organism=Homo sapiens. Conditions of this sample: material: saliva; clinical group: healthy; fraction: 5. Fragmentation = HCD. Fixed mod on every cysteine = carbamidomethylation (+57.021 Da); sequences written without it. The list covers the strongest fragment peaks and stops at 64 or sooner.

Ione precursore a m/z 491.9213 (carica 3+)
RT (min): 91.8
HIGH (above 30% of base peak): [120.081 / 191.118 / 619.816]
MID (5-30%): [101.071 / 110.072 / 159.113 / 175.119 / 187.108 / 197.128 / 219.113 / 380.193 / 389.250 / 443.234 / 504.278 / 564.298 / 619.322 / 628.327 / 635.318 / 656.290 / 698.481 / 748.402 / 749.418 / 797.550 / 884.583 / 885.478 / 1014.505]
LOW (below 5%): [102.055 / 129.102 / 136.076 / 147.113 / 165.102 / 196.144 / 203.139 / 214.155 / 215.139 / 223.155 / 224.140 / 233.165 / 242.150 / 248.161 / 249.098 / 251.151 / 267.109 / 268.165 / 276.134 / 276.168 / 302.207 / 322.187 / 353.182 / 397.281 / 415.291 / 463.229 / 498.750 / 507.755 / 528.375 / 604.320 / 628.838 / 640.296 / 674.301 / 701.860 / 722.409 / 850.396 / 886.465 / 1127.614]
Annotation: 175.119 (y1), 276.168 (y2), 389.250 (y3), 504.278 (y4), 635.318 (y5), 748.402 (y6), 443.234 (y7^2), 1014.505 (y8), 507.755 (y8^2), 564.298 (y9^2), 628.327 (y10^2), 701.860 (y11^2), 219.113 (b2), 498.750 (y8-H2O^2), 619.322 (y10-H2O^2), 619.816 (y10-NH3^2), 191.118 (a2), 197.128 (internal LT-H2O), 214.155 (internal QL-CO), 215.139 (internal LT), 223.155 (internal HI-CO), 242.150 (internal QL), 249.098 (internal EH-H2O), 251.151 (internal HI), 267.109 (internal EH), 276.134 (internal FQ), 380.193 (internal LEH), 101.071 (imm(Q)), 102.055 (imm(E)), 110.072 (imm(H)), 120.081 (imm(F))
Leading candidate: AFQLEHIMDLTR
Estimated confidence: 0.99
Other candidates: none close
Molecular formula: C65H104N18O19S
Share of listed intensity explained: 73%
Backbone bonds with an ion: 11 of 11
Neutral mass: 1472.742 Da
Residues the ladder does not order: none